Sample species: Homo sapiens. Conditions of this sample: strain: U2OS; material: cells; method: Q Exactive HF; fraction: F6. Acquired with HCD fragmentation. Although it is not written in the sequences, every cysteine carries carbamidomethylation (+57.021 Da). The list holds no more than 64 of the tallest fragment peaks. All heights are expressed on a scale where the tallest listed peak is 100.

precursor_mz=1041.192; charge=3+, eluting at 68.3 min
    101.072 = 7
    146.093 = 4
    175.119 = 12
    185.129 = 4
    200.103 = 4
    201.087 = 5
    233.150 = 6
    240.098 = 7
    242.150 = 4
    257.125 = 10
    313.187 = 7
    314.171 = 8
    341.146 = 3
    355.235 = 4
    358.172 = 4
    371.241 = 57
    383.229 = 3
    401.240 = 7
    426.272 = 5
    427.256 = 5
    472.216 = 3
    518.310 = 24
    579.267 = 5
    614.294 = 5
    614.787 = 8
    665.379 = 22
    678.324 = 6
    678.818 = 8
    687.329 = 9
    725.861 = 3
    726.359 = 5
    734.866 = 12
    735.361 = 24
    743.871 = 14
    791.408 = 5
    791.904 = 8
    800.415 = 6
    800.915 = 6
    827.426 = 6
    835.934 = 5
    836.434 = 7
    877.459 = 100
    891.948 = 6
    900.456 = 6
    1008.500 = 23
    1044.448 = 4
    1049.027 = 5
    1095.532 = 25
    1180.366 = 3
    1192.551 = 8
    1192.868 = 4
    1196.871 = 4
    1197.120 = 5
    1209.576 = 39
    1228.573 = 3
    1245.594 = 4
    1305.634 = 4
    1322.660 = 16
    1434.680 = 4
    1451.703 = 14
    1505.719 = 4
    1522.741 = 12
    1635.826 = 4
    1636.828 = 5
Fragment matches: y1 +R at 175.119 | y3 +PV at 371.241 | y4 +F at 518.310 | y5 +F at 665.379 | y7 +PD at 877.459 | y8 +M at 1008.500 | y9 +S at 1095.532 | y10 +N at 1209.576 | y11 +L at 1322.660 | y12 +E at 1451.703 | y12++ at 726.359 | y13 +A at 1522.741 | y14 +L at 1635.826 | y10-NH3 at 1192.551 | y11-NH3 at 1305.634 | y12-NH3 at 1434.680 | y13-NH3 at 1505.719 | internal LA at 185.129 | internal AQ at 200.103 | internal AE at 201.087 | internal QL at 242.150 | internal LAQ at 313.187 | internal LAE at 314.171 | internal QLL at 355.235 | internal LAQL at 426.272 | internal LLAE at 427.256 | imm. Q at 101.072 | y14 isotope at 1636.828
Top candidate: MN(+0.98)IKENKAMLAQLLAELNSMPDFFPVR (35%); alternatively MNIKEN(+0.98)KAMLAQLLAELNSMPDFFPVR (20%); alternatively MNIKENKAMLAQ(+0.98)LLAELNSMPDFFPVR (20%); alternatively MNIKENKAMLAQLLAELNSMPDFFPVR with an M+1 precursor (10%)
Organism: Homo sapiens